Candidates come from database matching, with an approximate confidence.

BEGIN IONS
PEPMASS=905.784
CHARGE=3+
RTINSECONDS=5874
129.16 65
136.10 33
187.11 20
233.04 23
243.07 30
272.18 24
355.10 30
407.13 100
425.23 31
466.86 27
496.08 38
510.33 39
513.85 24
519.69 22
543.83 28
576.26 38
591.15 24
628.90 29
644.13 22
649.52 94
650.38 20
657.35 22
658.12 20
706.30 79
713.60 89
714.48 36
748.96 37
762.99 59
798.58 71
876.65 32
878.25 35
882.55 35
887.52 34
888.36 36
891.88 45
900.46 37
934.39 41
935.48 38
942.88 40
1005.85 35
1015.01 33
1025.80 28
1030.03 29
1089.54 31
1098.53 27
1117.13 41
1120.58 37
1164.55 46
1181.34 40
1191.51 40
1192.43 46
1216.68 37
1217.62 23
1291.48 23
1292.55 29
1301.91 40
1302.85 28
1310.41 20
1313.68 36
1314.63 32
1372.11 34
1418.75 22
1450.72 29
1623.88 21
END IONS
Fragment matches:
m/z 407.13: y3 +PYK
m/z 706.30: y6 +PSD
m/z 934.39: y8 +NN
m/z 1120.58: y9 +W
m/z 1191.51: y10 +A
m/z 1418.75: y12 +QV
m/z 1181.34: y19 2+
m/z 1216.68: y20 2+ +A
m/z 1301.91: y22 2+ +GL
m/z 355.10: b4
m/z 882.55: b8
m/z 510.33: b9 2+ +H
m/z 576.26: b10 2+ +M
m/z 649.52: b11 2+ +F
m/z 713.60: b12 2+ +Q
m/z 762.99: b13 2+ +V
m/z 798.58: b14 2+ +A
m/z 891.88: b15 2+ +W
m/z 1005.85: b17 2+ +NN
m/z 129.16: y1-H2O
m/z 591.15: y5-H2O
m/z 1292.55: y22-H2O 2+
m/z 136.10: immonium Y
Ranking:
1. IGLAEELRHMFQVAWNNPSDPYK (prob. 99%)
Modifications: none; Monoisotopic mass: 2714.3275 Da; Backbone bonds with an ion: 13 of 22; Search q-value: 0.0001; Source protein: acetyl-CoA carboxylase (LOC108715603, A0A1L8HZX3)

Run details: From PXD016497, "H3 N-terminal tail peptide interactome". Species: Xenopus laevis. Experimental condition: material: egg extract; extract: biotinylated H3.3 N-terminal tail peptide pull-down, streptavidin beads. Enzyme used for proteolysis: trypsin. Run on Orbitrap Fusion, fragmented with HCD. Fragments were measured at unit resolution, so match them within 0.5 m/z.